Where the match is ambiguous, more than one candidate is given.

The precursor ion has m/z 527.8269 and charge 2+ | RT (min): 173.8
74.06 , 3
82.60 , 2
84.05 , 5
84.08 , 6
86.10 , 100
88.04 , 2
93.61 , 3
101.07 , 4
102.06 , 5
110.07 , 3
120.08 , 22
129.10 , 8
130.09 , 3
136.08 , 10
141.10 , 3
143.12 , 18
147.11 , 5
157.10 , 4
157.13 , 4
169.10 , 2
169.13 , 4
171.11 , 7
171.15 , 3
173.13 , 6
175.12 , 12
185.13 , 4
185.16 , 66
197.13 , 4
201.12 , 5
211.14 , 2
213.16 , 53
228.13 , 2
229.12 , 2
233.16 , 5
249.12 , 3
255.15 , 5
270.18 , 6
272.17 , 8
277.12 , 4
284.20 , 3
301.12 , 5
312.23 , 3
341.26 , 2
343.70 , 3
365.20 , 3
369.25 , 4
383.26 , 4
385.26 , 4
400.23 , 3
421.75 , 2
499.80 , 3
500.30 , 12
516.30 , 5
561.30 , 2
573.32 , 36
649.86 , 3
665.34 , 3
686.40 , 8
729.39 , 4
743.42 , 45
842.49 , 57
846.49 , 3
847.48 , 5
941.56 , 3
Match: LVVGLGMLPR (99%)
Modified residues: none | Formula: C48H87N13O11S | Calculated monoisotopic mass: 1053.6369 Da | Precursor error: +2.3 ppm | Backbone bonds with an ion: 9 of 9
Fragment assignments: 86.10 is Imm-L/I | 129.10 is int(VG-CO) | 143.12 is int(GL-CO) | 157.10 is int(VG) | 171.11 is int(GL) | 175.12 is y1+ | 185.16 is a2+ | 211.14 is int(LP) | 213.16 is b2+ | 228.13 is int(GLG) | 255.15 is y2-NH3+ | 270.18 is int(VGL) | 272.17 is y2+ | 312.23 is b3+ | 341.26 is a4+ | 343.70 is y6++ | 369.25 is b4+ | 385.26 is y3+ | 421.75 is y8++ | 516.30 is y4+ | 573.32 is y5+ | 686.40 is y6+ | 743.42 is y7+ | 842.49 is y8+ | 941.56 is y9+

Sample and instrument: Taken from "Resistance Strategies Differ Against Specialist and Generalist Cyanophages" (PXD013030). The digesting enzyme was trypsin. The instrument was Q Exactive, and the fragmentation method was HCD.